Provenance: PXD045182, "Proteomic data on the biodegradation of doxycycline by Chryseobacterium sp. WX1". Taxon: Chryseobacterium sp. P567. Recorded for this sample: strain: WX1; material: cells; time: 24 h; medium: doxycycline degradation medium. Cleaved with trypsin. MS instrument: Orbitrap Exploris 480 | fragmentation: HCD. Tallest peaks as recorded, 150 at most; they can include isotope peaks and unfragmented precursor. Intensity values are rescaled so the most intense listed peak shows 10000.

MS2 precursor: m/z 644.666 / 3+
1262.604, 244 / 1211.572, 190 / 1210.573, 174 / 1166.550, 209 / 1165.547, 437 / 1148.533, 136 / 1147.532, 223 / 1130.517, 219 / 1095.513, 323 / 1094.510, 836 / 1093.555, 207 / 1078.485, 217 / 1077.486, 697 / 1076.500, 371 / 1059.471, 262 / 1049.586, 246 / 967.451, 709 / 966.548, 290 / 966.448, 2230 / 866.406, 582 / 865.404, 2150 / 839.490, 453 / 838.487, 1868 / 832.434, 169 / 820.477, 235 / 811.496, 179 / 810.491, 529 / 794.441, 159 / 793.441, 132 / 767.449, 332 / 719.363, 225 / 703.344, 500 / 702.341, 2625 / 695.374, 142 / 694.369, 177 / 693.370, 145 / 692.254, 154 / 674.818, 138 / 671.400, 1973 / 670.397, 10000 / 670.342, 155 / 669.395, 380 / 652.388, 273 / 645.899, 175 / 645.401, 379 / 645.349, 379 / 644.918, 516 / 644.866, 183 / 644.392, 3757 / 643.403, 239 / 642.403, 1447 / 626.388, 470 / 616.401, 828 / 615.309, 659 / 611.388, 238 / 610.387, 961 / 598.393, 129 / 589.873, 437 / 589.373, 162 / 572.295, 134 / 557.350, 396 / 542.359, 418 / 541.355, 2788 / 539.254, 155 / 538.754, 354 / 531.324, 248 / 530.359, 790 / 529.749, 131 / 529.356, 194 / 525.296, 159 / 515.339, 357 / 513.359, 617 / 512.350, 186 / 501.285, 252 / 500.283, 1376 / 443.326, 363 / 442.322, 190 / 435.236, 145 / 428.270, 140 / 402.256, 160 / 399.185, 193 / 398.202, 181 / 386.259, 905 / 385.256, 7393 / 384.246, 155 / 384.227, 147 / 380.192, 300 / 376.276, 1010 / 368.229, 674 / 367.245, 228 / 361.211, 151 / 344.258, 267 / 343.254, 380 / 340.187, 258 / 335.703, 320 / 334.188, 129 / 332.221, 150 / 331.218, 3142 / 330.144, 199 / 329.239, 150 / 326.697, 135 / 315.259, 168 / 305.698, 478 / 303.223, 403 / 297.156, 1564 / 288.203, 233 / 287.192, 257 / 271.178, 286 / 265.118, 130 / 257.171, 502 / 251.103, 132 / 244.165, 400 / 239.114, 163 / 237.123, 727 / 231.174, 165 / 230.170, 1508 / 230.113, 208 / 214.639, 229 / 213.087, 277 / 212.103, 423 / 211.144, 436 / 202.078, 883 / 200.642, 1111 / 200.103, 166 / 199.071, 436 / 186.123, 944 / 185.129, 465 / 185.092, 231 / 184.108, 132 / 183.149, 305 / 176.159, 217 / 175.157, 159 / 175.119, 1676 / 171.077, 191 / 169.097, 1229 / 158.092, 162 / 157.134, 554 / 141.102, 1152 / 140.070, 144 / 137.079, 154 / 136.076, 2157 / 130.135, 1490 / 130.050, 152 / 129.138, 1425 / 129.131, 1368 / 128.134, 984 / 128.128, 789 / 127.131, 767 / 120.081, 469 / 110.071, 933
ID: [TMT6plex]-TPLEPAQTYSDDPLR - almost certain, 99%
Matched intensity: 72%
Backbone bonds with an ion: 14 of 14
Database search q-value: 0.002
Neutral mass: 1930.976 Da
Residues the ladder does not order: none
Fragment matches: 127.131 reporter, 128.128 reporter, 128.134 reporter, 129.131 reporter, 129.138 reporter, 130.135 reporter, 136.076 Imm-Y, 137.079 Imm-Y M+1, 141.102 int PA-CO, 158.092 y1-NH3, 169.097 int PA, 175.119 y1, 183.149 int PL-CO, 185.092 int DP-CO, 200.103 int AQ, 211.144 int PL, 212.103 int QT-H2O, 213.087 int DP, 230.113 int QT, 230.170 cleaved tag, 231.174 cleaved tag M+1, 237.123 int TY-CO, 251.103 int YS, 265.118 int TY, 271.178 y2-NH3, 288.203 y2, 297.156 int PAQ, 303.223 a1, 331.218 b1, 332.221 b1 M+1, 340.187 int PLE, 367.245 y3-H2O, 368.229 y3-NH3, 385.256 y3, 386.259 y3 M+1, 398.202 int PAQT, 428.270 b2, 500.283 y4, 501.285 y4 M+1, 513.359 a3, 538.754 y9-H2O^2, 539.254 y9-H2O^2 M+1, 541.355 b3, 542.359 b3 M+1, 615.309 y5, 642.403 a4, 643.403 a4 M+1, 652.388 b4-H2O, 670.397 b4, 671.400 b4 M+1, 702.341 y6, 703.344 y6 M+1, 767.449 b5, 810.491 a6, 811.496 a6 M+1, 820.477 b6-H2O, 838.487 b6, 839.490 b6 M+1, 865.404 y7, 866.406 y7 M+1, 966.448 y8, 966.548 b7, 967.451 y8 M+1, 1049.586 b8-H2O, 1076.500 y9-H2O, 1077.486 y9-NH3, 1078.485 y9-NH3 M+1, 1094.510 y9, 1095.513 y9 M+1, 1147.532 y10-H2O, 1148.533 y10-H2O M+1, 1165.547 y10, 1166.550 y10 M+1, 1262.604 y11